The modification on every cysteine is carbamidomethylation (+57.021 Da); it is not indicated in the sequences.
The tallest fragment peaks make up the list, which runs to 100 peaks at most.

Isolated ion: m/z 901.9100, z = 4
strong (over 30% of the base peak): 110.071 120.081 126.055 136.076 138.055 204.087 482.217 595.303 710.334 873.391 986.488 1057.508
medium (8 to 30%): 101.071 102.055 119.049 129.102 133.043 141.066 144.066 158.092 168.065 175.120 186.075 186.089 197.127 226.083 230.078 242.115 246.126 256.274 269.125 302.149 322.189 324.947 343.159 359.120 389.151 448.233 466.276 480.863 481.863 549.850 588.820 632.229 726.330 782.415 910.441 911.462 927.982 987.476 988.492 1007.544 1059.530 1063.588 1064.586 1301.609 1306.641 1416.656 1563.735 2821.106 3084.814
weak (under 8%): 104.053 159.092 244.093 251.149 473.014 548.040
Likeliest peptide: NATLSVHQLVENTDETYCIDN(+0.98)EALYDICFR - uncertain or NATLSVHQLVEN(+0.98)TDETYCIDNEALYDICFR - outside chance or NATLSVHQ(+0.98)LVENTDETYCIDNEALYDICFR - outside chance
Neutral mass: 3603.611 Da
Peaks accounted for (first sequence): 101.07 Imm-Q; 102.06 Imm-E; 110.07 Imm-H; 120.08 Imm-F; 133.04 Imm-C(cam); 136.08 Imm-Y; 158.09 a2; 175.12 y1; 186.09 b2; 226.08 internal EN-H2O; 244.09 internal EN; 269.13 b3-H2O; 322.19 y2; 389.15 internal CID; 482.22 y3; 595.30 y4; 710.33 y5; 873.39 y6; 986.49 y7; 1057.51 y8; 1063.59 b10; 1064.59 b10 13C

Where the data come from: This one is from Homo sapiens. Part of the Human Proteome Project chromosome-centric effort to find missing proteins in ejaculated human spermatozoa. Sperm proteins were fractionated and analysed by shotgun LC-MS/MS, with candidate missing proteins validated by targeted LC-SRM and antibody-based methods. Acquired with HCD fragmentation.